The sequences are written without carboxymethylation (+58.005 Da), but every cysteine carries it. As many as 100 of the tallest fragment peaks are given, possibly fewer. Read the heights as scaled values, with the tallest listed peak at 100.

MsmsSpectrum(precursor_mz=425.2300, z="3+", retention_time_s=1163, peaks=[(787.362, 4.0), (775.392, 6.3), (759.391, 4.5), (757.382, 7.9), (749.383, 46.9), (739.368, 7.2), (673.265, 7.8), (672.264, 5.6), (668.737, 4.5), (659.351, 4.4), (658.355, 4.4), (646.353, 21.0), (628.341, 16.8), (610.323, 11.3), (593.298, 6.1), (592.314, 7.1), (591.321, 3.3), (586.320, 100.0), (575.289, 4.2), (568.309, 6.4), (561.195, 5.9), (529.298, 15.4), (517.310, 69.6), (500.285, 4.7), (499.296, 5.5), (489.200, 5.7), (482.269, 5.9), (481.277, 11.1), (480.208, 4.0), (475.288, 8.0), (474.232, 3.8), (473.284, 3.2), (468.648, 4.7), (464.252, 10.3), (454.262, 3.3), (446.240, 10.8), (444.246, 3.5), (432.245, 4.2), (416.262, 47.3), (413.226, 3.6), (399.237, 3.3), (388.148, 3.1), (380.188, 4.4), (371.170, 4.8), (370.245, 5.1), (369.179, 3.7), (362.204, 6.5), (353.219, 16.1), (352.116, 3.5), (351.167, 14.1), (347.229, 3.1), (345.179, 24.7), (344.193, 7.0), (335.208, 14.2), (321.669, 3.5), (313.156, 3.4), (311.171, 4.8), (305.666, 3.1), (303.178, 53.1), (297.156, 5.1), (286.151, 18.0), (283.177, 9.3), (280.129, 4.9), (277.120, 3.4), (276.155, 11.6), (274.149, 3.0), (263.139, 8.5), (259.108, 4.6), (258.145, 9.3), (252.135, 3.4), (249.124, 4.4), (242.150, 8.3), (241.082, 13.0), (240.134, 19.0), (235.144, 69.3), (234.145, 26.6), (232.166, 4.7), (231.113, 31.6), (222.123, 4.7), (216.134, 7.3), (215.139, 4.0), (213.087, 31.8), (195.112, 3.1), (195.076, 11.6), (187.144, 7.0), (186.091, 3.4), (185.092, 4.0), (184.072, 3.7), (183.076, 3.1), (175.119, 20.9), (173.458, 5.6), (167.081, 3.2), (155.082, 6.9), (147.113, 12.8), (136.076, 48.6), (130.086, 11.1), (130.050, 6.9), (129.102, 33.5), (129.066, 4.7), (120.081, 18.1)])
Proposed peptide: EKLQEETLQR (confidence 99%)
Mods: none | Chemical formula: C53H92N16O20 | Theoretical neutral mass: 1272.6674 Da | Intensity explained: 28% | Backbone bonds with an ion: 7 of 9
Peak assignments:
| m/z | ion |
|---|---|
| 175.119 | y1 |
| 240.134 | b2-H2O |
| 258.145 | b2 |
| 286.151 | y2-NH3 |
| 303.178 | y2 |
| 305.666 | b5-H2O 2+ |
| 353.219 | b3-H2O |
| 370.245 | internal-KLQ |
| 399.237 | y3-NH3 |
| 416.262 | y3 |
| 481.277 | b4-H2O |
| 499.296 | y4-H2O |
| 500.285 | y4-NH3 |
| 517.310 | y4 |
| 610.323 | b5-H2O |
| 646.353 | y5 |
| 739.368 | b6-H2O |
| 775.392 | y6 |

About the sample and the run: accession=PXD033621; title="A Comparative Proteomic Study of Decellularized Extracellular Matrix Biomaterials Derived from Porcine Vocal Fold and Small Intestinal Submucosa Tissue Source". Origin (species): Sus scrofa. Recorded for this sample: material: vocal fold; treatment: decellularized. Proteins were digested with trypsin. These spectra were measured on Orbitrap Fusion.